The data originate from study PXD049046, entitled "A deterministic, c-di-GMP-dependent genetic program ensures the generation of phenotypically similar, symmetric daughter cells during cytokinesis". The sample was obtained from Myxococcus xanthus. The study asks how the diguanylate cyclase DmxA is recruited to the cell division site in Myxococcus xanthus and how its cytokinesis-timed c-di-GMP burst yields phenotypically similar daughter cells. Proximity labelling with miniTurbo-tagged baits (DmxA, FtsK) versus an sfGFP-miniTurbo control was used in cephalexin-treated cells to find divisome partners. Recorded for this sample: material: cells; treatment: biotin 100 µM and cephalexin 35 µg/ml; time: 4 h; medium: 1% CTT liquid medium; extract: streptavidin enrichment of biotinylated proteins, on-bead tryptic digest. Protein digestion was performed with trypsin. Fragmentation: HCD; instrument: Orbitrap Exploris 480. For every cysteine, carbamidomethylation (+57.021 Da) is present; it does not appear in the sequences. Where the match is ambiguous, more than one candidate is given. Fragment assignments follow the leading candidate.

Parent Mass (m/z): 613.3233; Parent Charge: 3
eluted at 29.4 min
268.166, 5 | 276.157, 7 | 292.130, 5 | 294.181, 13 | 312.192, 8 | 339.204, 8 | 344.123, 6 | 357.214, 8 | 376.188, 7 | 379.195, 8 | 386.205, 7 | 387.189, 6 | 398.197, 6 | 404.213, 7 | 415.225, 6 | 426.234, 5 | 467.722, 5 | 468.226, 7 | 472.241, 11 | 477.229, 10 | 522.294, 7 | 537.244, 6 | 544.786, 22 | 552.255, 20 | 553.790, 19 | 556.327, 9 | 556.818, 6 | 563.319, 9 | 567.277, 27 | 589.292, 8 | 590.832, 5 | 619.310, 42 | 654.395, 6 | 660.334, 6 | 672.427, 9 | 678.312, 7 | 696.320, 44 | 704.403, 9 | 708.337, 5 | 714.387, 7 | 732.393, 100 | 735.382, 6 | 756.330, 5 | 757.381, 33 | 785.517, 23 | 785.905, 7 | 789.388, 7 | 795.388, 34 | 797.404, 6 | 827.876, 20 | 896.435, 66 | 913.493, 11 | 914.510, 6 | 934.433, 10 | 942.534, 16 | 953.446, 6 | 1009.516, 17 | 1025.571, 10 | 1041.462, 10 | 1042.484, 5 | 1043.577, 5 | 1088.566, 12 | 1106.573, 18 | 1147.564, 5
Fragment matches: 276.157 y2; 404.213 y3; 567.277 y4; 696.320 y5; 795.388 y6; 398.197 y6^2; 896.435 y7; 1009.516 y8; 1106.573 y9; 553.790 y9^2; 357.214 b3; 472.241 b4; 619.310 b5; 732.393 b6; 415.225 b7^2; 942.534 b8; 1043.577 b9; 522.294 b9^2; 386.205 y3-H2O; 387.189 y3-NH3; 678.312 y5-H2O; 1088.566 y9-H2O; 544.786 y9-H2O^2; 339.204 b3-H2O; 714.387 b6-H2O; 1025.571 b9-H2O; 563.319 b10-NH3^2; 704.403 a6; 292.130 internal YQ; 294.181 internal PLT-H2O; 312.192 internal PLT; 376.188 internal IDF
Call: KDIDFLPLTVEYQEK
Confidence in the match: 99%
Modifications: none | Elemental formula: C85H132N18O27 | Precursor mass error: -1.6 ppm | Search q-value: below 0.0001 | Source protein: Polyribonucleotide nucleotidyltransferase (pnp, Q1DAM1) | Location: 48-62 | Taxon: Myxococcus xanthus | Observed mass: 1836.948 Da | Order not fixed by the main ion series: K1-I3, E14-K15